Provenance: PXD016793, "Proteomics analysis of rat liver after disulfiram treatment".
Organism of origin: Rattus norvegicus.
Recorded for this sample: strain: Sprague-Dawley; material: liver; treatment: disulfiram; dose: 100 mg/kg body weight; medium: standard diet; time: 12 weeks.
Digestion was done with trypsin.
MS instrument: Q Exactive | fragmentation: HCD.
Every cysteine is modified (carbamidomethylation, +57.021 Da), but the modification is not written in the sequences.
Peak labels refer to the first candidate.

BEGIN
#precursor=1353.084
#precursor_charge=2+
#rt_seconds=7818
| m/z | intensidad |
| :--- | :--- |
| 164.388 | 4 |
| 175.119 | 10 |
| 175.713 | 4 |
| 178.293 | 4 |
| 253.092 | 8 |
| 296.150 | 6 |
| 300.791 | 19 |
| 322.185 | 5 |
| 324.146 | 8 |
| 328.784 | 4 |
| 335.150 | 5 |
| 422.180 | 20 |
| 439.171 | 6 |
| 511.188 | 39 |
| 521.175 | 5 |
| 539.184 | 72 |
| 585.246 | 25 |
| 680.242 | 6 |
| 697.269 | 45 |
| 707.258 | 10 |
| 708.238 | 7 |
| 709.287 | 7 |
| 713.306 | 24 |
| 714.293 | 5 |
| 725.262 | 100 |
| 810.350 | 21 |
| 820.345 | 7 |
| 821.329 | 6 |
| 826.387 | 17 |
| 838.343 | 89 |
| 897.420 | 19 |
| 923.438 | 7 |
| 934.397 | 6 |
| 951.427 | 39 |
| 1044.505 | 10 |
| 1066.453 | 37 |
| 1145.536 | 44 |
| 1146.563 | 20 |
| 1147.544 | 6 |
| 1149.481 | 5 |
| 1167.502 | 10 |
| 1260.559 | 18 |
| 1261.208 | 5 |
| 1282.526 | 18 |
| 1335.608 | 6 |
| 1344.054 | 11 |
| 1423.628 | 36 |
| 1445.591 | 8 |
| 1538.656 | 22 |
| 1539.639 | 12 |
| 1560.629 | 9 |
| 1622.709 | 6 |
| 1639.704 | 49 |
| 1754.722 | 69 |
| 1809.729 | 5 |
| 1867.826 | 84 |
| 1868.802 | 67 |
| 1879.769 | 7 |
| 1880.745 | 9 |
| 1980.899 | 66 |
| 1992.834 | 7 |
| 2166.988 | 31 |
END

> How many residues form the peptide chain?
22 residues long.

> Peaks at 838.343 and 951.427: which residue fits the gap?
The residue matching the gap of 113.084 is leucine or isoleucine (L/I), residue mass 113.084.

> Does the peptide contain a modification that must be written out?
The answer is no.

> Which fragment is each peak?
725.262 = b6, 838.343 = b7, 1867.826 = y15, 539.184 = b5, 1754.722 = y14, 1980.899 = y16, 1639.704 = y13, 697.269 = a6, 1145.536 = y9, 511.188 = a5, 951.427 = b8, 1066.453 = b9, 1423.628 = y11, 2166.988 = y17, 585.246 = y4, 713.306 = y5, 1538.656 = y12, 810.350 = a7, 422.180 = y3, 897.420 = y7, 1282.526 = b11, 1260.559 = y10, 826.387 = y6, 1344.054 = p-H2O++, 707.258 = b6-H2O, 175.119 = y1, 1044.505 = y8, 1167.502 = b10, 1560.629 = b13, 253.092 = DH internal, 324.146 = HW internal, 1445.591 = b12, 1879.769 = b16, 923.438 = a8, 1992.834 = b17, 708.238 = b6-NH3, 820.345 = y13++, 934.397 = y15++, 821.329 = b7-NH3, 296.150 = HW-CO internal, 439.171 = DHW internal, 521.175 = b5-H2O, 1149.481 = b10-H2O, 714.293 = b12-H2O++, 335.150 = y2

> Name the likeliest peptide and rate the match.
GNDDHWIIDTDYDTFALQYSCR
Confidence in the match: almost certain

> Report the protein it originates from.
Retinol-binding protein 4 (Rbp4, P04916), residues 118 to 139.